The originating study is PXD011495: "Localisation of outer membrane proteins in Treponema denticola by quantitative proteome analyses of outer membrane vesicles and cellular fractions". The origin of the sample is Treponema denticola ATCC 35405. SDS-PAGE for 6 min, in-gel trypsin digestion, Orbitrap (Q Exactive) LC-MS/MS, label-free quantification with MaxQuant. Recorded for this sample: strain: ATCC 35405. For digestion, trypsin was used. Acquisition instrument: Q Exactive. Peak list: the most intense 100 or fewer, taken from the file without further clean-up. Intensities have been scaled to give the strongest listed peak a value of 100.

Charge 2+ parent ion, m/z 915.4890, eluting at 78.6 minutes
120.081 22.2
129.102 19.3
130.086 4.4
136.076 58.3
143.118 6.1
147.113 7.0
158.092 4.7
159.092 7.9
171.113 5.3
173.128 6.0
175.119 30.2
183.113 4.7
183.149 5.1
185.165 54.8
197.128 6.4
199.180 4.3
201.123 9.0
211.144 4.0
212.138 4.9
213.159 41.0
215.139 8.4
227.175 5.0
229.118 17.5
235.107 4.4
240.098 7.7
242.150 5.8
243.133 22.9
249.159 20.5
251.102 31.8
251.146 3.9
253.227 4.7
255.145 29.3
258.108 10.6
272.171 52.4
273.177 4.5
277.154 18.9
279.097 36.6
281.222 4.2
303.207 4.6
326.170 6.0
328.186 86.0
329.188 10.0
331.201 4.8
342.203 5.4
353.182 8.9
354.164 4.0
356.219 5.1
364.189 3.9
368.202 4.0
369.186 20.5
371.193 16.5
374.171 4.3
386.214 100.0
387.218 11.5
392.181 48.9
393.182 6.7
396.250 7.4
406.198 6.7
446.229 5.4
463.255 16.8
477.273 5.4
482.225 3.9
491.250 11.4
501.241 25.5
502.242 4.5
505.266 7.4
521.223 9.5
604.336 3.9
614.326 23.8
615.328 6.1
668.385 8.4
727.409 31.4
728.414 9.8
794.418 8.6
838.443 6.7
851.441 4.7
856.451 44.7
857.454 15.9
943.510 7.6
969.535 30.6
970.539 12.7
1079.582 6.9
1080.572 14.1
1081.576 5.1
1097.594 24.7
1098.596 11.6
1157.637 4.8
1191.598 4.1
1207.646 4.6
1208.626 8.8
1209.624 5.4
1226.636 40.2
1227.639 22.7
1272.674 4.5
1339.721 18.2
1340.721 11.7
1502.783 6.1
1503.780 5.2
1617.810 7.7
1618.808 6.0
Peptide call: VLDYLEQIELLDNPR (99%)
Elemental formula: C82H132N20O27; Intensity explained: 85%; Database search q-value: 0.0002
Fragment ions:
| m/z | ion |
|---|---|
| 175.119 | y1 |
| 272.171 | y2 |
| 386.214 | y3 |
| 501.241 | y4 |
| 614.326 | y5 |
| 727.409 | y6 |
| 856.451 | y7 |
| 969.535 | y8 |
| 1097.594 | y9 |
| 1226.636 | y10 |
| 1339.721 | y11 |
| 1502.783 | y12 |
| 1617.810 | y13 |
| 213.159 | b2 |
| 328.186 | b3 |
| 491.250 | b4 |
| 604.336 | b5 |
| 158.092 | y1-NH3 |
| 255.145 | y2-NH3 |
| 368.202 | y3-H2O |
| 369.186 | y3-NH3 |
| 838.443 | y7-H2O |
| 1079.582 | y9-H2O |
| 1080.572 | y9-NH3 |
| 1208.626 | y10-H2O |
| 185.165 | a2 |
| 463.255 | a4 |
| 199.180 | internal LL-CO |
| 201.123 | internal LD-CO |
| 215.139 | internal LE-CO |
| 227.175 | internal LL |
| 229.118 | internal LD |
| 240.098 | internal EQ-H2O |
| 242.150 | internal QI |
| 243.133 | internal LE |
| 249.159 | internal YL-CO |
| 251.102 | internal DY-CO |
| 258.108 | internal EQ |
| 277.154 | internal YL |
| 279.097 | internal DY |
| 342.203 | internal LLD |
| 353.182 | internal LEQ-H2O |
| 356.219 | internal IEL |
| 371.193 | internal LEQ |
| 392.181 | internal LDY |
| 406.198 | internal YLE |
| 505.266 | internal LDYL |
| 521.223 | internal DYLE |
| 136.076 | imm. Y |
| 273.177 | y2 13C |
| 329.188 | b3 13C |
| 387.218 | y3 13C |
| 393.182 | internal LDY 13C |
| 502.242 | y4 13C |
| 615.328 | y5 13C |
| 728.414 | y6 13C |
| 857.454 | y7 13C |
| 970.539 | y8 13C |
| 1081.576 | y9-NH3 13C |
| 1098.596 | y9 13C |
| 1209.624 | y10-H2O 13C |
| 1227.639 | y10 13C |
| 1340.721 | y11 13C |
| 1503.780 | y12 13C |
| 1618.808 | y13 13C |